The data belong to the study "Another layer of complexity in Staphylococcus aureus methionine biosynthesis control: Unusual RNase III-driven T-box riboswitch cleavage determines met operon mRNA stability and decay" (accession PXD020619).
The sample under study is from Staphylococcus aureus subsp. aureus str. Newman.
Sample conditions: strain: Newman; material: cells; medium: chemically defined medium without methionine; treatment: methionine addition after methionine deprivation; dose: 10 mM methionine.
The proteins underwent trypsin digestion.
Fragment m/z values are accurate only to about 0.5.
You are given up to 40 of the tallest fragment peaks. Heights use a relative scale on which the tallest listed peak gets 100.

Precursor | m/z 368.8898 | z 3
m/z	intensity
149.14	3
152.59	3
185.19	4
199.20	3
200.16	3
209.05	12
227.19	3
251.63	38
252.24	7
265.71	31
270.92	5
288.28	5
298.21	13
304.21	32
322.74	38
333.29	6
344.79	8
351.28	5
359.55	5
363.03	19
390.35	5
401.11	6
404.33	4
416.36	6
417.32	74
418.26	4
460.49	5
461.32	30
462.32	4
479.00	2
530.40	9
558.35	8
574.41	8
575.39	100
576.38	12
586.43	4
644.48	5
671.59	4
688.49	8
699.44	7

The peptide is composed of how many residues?
It has 8 residues.

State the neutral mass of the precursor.
1103.648 Da = 3 × (m/z − 1.00728).

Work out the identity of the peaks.
b2²⁺ 152.59; y1 185.19; b3²⁺ 209.05; b4²⁺ 265.71; y4²⁺ 288.28; y2 298.21; b2 304.21; b5²⁺ 322.74; y5²⁺ 344.79; parent-H2O³⁺ 363.03; b6²⁺ 404.33; b3 417.32; b3+i 418.26; y3 461.32; y3+i 462.32; b4 530.40; y4-NH3 558.35; y4 575.39; y4+i 576.38; b5 644.48; y5 688.49

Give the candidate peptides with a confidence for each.
R[Label:13C(6)15N(4)]HLLNYLR[Label:13C(6)15N(4)]
Confidence in the match: 0.99

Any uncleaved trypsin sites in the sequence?
None were missed.

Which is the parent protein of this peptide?
Small ribosomal subunit protein uS15 (rpsO, A6QGH2), residues 64 to 71.

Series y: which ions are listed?
y1, y2, y3, y4 and y5.